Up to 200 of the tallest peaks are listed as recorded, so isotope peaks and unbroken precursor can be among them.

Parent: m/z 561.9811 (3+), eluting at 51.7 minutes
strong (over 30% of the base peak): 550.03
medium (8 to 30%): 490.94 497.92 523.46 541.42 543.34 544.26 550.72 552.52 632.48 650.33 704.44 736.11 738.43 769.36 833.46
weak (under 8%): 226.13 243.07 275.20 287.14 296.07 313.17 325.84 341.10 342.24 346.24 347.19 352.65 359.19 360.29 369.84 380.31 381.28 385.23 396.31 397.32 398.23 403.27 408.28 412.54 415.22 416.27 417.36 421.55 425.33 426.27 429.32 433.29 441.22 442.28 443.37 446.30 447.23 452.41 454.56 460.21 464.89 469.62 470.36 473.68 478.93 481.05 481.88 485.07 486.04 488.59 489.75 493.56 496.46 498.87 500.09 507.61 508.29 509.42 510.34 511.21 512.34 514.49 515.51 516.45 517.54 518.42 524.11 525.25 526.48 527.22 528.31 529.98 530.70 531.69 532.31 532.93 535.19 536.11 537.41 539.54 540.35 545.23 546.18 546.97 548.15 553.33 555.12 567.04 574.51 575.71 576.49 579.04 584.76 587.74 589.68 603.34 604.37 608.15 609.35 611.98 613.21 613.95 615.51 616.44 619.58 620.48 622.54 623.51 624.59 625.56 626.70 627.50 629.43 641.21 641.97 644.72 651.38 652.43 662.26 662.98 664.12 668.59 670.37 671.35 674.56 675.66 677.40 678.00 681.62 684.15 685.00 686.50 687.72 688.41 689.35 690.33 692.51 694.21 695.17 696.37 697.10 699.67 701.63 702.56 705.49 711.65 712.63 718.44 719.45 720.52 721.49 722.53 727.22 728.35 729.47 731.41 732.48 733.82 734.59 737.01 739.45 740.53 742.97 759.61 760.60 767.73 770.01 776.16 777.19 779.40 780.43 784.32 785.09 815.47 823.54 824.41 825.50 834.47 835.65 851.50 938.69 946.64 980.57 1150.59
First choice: QAIQSPLLETSIQGAK
Confidence: confident, 99%
Close rivals: none
Modifications: none
Theoretical neutral mass: 1682.9203 Da
Precursor error: +0.7 ppm
Matched intensity: 13%
Protein's organism: Clostridioides difficile
Measured neutral mass: 1682.921 Da
Order not shown by the fragments: Q1-Q4, S5-L7, S11-I12, G14-K16
Marked peaks:
m/z 275.20: y3
m/z 403.27: y4
m/z 603.34: y6
m/z 704.44: y7
m/z 833.46: y8
m/z 441.22: b4
m/z 738.43: b7
m/z 851.50: b8
m/z 490.94: b9^2
m/z 541.42: b10^2
m/z 632.48: b12-H2O^2
m/z 769.36: b15^2 or y15-H2O^2
m/z 604.37: y6 isotope
m/z 739.45: b7 isotope

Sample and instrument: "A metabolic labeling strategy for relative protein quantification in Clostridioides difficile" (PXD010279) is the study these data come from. The material is from Clostridioides difficile 630. Sample details: strain: 630Δerm; material: cells; extract: cytosolic protein fraction; medium: brain heart infusion (BHI) complex medium; time: late exponential phase; internal standard: 15N-labelled cells grown on 15N-CDCM. Cleavage enzyme: trypsin. The spectra come from LTQ Orbitrap Velos, and fragmentation was by CID. The fragment scans are low resolution (about ±0.5 m/z).